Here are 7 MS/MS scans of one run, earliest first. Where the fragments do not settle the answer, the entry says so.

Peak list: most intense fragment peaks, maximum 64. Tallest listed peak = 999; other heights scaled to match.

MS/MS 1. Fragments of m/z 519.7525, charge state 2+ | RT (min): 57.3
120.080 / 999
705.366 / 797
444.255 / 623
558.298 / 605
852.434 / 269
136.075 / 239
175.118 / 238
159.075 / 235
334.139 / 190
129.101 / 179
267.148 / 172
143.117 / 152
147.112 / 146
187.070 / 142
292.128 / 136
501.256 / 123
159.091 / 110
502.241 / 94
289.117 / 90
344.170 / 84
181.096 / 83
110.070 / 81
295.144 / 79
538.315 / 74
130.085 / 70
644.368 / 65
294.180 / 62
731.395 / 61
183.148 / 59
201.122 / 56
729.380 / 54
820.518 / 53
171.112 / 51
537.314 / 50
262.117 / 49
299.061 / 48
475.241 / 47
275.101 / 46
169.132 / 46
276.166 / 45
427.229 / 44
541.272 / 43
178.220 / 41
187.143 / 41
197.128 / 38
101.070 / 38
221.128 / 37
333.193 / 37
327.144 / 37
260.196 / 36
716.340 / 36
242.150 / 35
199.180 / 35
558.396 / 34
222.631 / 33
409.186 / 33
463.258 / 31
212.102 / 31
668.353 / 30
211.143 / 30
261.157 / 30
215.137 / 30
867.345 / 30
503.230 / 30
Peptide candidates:
1. DAFFNPATR | 99%
PTMs: none; Chemical formula: C47H67N13O14; Matched intensity: 61%; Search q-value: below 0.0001; From protein: Anoctamin-6 (ANO6, Q4KMQ2)
Explained peaks: immonium F (120.08), a2 (159.08), y1 (175.12), b2 (187.07), int(NP) (212.10), y4(2+) (222.63), int(FN) (262.12), int(FF-CO) (267.15), y2 (276.17), int(FF) (295.14), b3 (334.14), int(FFN) (409.19), y4-NH3 (427.23), y4 (444.26), y5-NH3 (541.27), y5 (558.30), y6 (705.37), y7 (852.43)

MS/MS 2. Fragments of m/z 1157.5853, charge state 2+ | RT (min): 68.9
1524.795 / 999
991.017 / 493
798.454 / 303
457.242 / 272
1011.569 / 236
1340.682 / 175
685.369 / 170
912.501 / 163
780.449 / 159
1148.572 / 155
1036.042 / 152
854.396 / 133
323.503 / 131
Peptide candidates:
1. GLYPGSSKPSPIYISSYSSPAR | 60%
2. other | 40%
Explained peaks: int(PGSSK) (457.24), y8 (854.40), y19(2+) (991.02), parent-H2O(2+) (1148.57), y12 (1340.68), y14 (1524.80)

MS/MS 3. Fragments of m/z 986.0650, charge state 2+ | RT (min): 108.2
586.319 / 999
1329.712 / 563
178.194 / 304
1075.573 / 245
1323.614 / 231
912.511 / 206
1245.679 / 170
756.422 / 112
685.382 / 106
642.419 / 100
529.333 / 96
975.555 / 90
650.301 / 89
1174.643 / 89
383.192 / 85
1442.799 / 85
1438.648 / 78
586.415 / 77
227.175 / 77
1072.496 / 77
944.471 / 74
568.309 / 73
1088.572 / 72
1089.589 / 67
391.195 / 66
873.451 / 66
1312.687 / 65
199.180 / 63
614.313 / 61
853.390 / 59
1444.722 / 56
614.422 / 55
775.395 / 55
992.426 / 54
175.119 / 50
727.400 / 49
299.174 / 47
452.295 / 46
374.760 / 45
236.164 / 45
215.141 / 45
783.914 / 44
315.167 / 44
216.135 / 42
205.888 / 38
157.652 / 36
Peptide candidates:
1. SKLSIIPQEPVLFSGTVR | 90%
PTMs: none; Chemical formula: C90H151N23O26; Matched intensity: 22%; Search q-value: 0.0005; From protein: ATP-binding cassette sub-family C member 5 (ABCC5, O15440)
Explained peaks: y1 (175.12), b2 (216.14), b5 (529.33), a6 (614.42), b6 (642.42), y9 (975.56), y12-NH3 (1312.69), y12 (1329.71), y13 (1442.80)

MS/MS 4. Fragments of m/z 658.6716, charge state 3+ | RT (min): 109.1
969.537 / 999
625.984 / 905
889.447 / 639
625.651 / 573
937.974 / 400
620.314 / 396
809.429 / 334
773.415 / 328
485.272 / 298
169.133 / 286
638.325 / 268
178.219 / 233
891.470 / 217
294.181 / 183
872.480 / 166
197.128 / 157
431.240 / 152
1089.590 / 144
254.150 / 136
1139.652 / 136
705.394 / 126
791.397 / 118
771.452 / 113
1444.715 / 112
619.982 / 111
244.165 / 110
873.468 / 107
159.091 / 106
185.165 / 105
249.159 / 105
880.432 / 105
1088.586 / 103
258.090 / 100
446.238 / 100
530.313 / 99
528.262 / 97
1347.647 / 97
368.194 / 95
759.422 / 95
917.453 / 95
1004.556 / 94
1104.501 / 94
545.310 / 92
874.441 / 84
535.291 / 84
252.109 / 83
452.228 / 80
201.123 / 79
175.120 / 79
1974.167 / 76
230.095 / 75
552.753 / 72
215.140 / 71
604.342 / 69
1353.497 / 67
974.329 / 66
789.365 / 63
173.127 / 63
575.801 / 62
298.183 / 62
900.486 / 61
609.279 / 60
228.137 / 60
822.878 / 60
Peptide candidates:
1. VPC[Carbamidomethyl]FLRDWELQVHFK | 99%
PTMs: carbamidomethylation on C3; Chemical formula: C93H136N24O22S; Matched intensity: 42%; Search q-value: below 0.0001; From protein: VIP36-like protein (LMAN2L, Q9H0V9)
Explained peaks: immonium W (159.09), a2 (169.13), b2 (197.13), y2 (294.18), y3 (431.24), y4 (530.31), y14(3+) (625.65), y14(3+) isotope (625.98), y6 (771.45), b6 (773.42), y12(2+) (809.43), y13-H2O(2+) (880.43), y13(2+) (889.45), y7 (900.49), y14(2+) (937.97), b11 (1444.72)

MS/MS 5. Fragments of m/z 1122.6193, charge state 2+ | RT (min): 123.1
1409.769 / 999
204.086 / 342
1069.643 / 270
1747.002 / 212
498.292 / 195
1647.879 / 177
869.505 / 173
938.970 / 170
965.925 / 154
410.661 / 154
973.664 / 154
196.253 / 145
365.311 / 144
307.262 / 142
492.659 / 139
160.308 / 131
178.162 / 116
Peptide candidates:
1. VDAVLVTHPGADSLPGLNSLLR | 60%
2. other | 40%
Explained peaks: b5 (498.29), y8 (869.51), y10 (1069.64), y14 (1409.77), y16 (1647.88)

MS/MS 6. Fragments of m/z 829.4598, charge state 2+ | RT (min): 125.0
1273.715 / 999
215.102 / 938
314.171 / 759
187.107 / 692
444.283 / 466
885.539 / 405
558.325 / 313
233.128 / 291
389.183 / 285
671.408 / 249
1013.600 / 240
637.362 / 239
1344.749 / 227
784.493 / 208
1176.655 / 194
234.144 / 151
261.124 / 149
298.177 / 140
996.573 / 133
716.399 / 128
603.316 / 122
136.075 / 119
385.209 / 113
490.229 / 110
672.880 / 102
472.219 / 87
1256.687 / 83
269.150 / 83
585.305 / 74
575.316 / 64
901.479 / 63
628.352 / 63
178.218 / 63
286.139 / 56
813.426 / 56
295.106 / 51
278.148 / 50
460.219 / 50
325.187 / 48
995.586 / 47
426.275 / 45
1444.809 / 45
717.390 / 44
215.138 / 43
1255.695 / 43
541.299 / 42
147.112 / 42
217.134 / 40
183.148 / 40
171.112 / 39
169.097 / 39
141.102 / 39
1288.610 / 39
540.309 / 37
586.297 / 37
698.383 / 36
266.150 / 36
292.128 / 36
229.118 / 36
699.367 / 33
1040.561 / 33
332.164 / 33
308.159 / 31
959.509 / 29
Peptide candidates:
1. DVVAPYQTLLNPLSK | 99%
PTMs: none; Chemical formula: C76H124N18O23; Matched intensity: 88%; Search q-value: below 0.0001; From protein: Transient receptor potential cation channel subfamily M member 7 (TRPM7, Q96QT4)
Explained peaks: immonium Y (136.08), int(AP-CO) (141.10), y1 (147.11), int(AP) (169.10), int(VA) (171.11), a2 (187.11), b2 (215.10), int(TL) (215.14), int(PY-CO) (233.13), y2 (234.14), int(PY) (261.12), int(YQ) (292.13), int(PLS) (298.18), b3 (314.17), int(LNP) (325.19), b4 (385.21), int(PYQ) (389.18), y4-H2O (426.28), y4 (444.28), int(APYQ) (460.22), int(PYQT) (490.23), y5-H2O (540.31), y5-NH3 (541.30), y5 (558.33), int(PYQTL) (603.32), y11-H2O(2+) (628.35), y11(2+) (637.36), y6 (671.41), y12(2+) (672.88), int(PYQTLL) (716.40), y7 (784.49), y8 (885.54), y9-H2O (995.59), y9-NH3 (996.57), y9 (1013.60), y10 (1176.66), y11-H2O (1255.70), y11-NH3 (1256.69), y11 (1273.72), y12 (1344.75)

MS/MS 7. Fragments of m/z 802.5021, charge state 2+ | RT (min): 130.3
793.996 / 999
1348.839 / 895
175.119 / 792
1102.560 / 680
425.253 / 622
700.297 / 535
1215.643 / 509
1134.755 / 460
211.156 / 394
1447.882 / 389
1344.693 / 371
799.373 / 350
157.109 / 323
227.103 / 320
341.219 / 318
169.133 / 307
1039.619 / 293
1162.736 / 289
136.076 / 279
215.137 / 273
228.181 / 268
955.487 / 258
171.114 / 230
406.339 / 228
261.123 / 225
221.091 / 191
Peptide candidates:
1. RVPVLGSLLNLPGIR | 90%
PTMs: none; Chemical formula: C73H130N22O18; Matched intensity: 50%; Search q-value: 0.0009; From protein: Vesicle transport protein GOT1B (GOLT1B, Q9Y3E0)
Explained peaks: y1-H2O (157.11), int(LG) (171.11), y1 (175.12), a2 (228.18), int(LLN) (341.22), y4-NH3 (425.25), parent-NH3(2+) (794.00), y10 (1039.62), b11 (1162.74), y13 (1348.84), y14 (1447.88)

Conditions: Sample from Homo sapiens. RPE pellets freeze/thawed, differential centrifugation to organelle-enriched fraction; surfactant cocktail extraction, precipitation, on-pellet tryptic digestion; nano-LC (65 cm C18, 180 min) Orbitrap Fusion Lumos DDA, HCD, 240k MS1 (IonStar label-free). Sample details: material: retinal pigment epithelium, organelle-enriched fraction; clinical group: early AMD (Minnesota Grading System stage 2). Peptides were generated by digestion with trypsin. The data come from Orbitrap Fusion Lumos.